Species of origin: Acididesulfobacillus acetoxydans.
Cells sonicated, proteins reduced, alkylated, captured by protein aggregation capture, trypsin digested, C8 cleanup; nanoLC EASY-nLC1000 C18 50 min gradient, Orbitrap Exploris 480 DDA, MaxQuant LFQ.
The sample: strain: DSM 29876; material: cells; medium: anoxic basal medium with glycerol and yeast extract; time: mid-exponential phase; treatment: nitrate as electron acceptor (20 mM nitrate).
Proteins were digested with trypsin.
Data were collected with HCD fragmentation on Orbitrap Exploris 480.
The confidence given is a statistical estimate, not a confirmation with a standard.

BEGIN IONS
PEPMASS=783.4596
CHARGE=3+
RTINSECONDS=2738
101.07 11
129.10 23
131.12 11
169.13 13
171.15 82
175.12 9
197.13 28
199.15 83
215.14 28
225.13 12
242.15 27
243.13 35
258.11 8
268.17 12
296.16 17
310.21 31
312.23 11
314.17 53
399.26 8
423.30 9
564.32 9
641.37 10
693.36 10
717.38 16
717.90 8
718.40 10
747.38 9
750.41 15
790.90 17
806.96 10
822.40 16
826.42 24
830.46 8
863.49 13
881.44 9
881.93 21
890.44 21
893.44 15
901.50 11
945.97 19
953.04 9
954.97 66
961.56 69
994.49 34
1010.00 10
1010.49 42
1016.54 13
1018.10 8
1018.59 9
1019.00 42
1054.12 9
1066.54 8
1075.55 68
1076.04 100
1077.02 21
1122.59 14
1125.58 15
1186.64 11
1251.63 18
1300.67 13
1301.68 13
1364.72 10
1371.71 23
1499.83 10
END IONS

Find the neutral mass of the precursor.
It is 2347.357 Da, since (m/z − 1.00728) × 3 gives that value.

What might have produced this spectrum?
ELALPVILKANGLDALNDLVEK
Certainty: near certain, 99%
Other possibilities: n/a

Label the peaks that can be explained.
y6 = 717.38, y7 = 830.46, y8 = 901.50, y9 = 1016.54, y11 = 1186.64, y12 = 1300.67, y13 = 1371.71, y14 = 1499.83, y14^2 = 750.41, y15^2 = 806.96, y16^2 = 863.49, y18^2 = 961.56, y19^2 = 1018.10, b2 = 243.13, b3 = 314.17, y1-H2O = 129.10, y18-NH3^2 = 953.04, b2-H2O = 225.13, b3-H2O = 296.16, a2 = 215.14, LPV internal = 310.21, LPVI internal = 423.30, y12+i = 1301.68
Probable second peptide in the scan: VVLQEQASELEKTAEELFER (3+), giving y1 = 175.12, b2 = 199.15, b3 = 312.23, y4 = 564.32, y5 = 693.36, y6 = 822.40, y7 = 893.44, y8 = 994.49, y9 = 1122.59, y10 = 1251.63